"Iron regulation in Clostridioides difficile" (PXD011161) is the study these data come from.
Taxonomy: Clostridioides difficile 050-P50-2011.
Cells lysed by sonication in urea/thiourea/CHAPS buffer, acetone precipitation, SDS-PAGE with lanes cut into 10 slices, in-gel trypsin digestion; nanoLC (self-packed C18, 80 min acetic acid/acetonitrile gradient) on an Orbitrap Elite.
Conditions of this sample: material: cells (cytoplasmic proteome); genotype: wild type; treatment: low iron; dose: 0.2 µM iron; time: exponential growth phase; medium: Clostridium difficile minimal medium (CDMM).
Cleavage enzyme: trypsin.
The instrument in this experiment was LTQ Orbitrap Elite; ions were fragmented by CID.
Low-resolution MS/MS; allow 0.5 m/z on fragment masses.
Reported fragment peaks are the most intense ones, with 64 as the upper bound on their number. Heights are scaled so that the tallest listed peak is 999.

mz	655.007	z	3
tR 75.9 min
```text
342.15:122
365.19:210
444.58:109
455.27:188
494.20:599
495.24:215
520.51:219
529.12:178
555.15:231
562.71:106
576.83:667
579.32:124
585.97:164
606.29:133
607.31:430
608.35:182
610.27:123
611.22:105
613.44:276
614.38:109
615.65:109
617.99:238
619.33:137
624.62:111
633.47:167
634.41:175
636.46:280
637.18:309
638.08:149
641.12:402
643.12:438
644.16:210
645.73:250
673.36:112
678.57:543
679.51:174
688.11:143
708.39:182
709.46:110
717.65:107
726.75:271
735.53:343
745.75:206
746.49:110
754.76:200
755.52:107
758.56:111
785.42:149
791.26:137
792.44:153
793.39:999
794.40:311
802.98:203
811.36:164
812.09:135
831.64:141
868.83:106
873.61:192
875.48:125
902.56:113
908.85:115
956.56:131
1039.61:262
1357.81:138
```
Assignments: 365.19: y3, 494.20: y4, 607.31: y5, 793.39: y7, 619.33: y11^2+, 754.76: y14^2+, 811.36: y15^2+, 875.48: y16^2+, 342.15: b3, 455.27: b4, 613.44: b6, 956.56: b9, 585.97: b11^2+, 643.12: b12^2+, 735.53: b14^2+, 873.61: b16^2+, 708.39: b7-H2O, 1039.61: b10-H2O, 520.51: b10-H2O^2+, 576.83: b11-H2O^2+, 634.41: b12-H2O^2+, 678.57: b13^2+ or y6, 608.35: y5 isotope, 614.38: b6 isotope, 709.46: b7-H2O isotope, 794.40: y7 isotope
Top candidate: VNQIGTITETLDAIEM[Oxidation]AK, high
Mods: oxidation on M16 | Molecular formula: C83H143N21O31S | Calculated mass: 1961.9980 Da | Backbone bonds with an ion: 12 of 17 | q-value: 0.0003 | From protein: Enolase (eno, Q181T5) | Position in protein: 340-357 | Observed mass: 1961.999 Da | Order not fixed by the main ion series: V1-N2, G5-T6, T8-E9, T10-L11, A17-K18